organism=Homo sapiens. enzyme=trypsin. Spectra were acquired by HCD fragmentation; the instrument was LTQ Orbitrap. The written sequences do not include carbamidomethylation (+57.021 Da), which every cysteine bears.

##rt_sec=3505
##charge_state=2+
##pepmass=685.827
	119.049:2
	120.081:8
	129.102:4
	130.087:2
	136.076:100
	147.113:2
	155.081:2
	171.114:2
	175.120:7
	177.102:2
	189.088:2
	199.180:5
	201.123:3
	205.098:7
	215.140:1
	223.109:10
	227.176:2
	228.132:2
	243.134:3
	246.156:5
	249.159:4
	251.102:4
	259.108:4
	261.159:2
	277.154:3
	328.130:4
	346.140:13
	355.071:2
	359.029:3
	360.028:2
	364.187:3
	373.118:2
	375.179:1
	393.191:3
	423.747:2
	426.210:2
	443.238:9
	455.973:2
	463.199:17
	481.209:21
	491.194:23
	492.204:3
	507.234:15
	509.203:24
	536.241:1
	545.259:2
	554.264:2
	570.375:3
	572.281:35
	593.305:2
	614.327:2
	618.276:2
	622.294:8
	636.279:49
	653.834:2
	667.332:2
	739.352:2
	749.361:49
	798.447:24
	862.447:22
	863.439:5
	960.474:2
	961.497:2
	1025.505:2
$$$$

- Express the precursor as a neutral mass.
  Result 1369.639 Da; calc: (m/z − 1.00728) × 2.

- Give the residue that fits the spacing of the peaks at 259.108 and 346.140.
  That is a gap of 87.032, so it matches serine (S) (residue mass 87.032).

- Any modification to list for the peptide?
  Affirmative: cyclisation to pyroglutamate on the N-terminus and oxidation on M9.

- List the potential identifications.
    (pyro)-QFSYLIENM(ox)AR, 99%

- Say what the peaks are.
  120.081 F immonium
136.076 Y immonium
175.120 y1
199.180 internal LI-CO
215.140 internal IE-CO
223.109 internal SY-CO
227.176 internal LI
243.134 internal IE
246.156 y2
249.159 internal YL-CO
251.102 internal SY
259.108 b2
277.154 internal YL
328.130 b3-H2O
346.140 b3
364.187 internal SYL
375.179 y6++
393.191 y3
443.238 y4-CH4SO
481.209 a4
491.194 b4-H2O
507.234 y4
509.203 b4
572.281 y5-CH4SO
622.294 b5
636.279 y5
749.361 y6
798.447 y7-CH4SO
862.447 y7
1025.505 y8

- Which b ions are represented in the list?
  b2, b3, b4 and b5.